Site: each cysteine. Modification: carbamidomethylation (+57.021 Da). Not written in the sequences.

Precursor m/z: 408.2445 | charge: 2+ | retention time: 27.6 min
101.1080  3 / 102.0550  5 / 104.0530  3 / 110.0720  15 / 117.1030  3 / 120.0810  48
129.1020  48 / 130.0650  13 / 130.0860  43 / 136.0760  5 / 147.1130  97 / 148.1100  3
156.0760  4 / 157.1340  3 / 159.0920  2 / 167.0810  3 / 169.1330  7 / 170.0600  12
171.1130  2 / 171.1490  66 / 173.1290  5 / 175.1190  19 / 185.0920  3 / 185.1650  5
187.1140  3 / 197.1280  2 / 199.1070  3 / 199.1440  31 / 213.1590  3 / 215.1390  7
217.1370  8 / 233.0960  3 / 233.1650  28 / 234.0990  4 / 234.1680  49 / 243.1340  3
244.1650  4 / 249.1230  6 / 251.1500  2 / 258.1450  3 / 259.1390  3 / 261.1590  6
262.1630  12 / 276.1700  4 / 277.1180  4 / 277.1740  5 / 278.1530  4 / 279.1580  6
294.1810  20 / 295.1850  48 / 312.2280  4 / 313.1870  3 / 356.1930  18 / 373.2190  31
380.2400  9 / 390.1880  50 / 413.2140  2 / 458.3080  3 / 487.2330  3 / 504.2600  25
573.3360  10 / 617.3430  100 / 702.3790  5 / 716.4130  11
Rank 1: VVLMPTR [near certain, 99%]
Modifications: none; Chemical formula: C36H66N10O9S; Calculated monoisotopic mass: 814.4735 Da; Backbone bonds with an ion: 6 of 6; Observed mass: 814.474 Da; Termini: one end was not made by the enzyme
What each peak is: immonium M at 104.0530 | a2 at 171.1490 | y1 at 175.1190 | b2 at 199.1440 | y2-NH3 at 259.1390 | y2 at 276.1700 | b3 at 312.2280 | y3-NH3 at 356.1930 | y3 at 373.2190 | y4-NH3 at 487.2330 | y4 at 504.2600 | y5 at 617.3430 | y6 at 716.4130

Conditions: Protein digestion was performed with trypsin. Instrument: Q Exactive HF-X.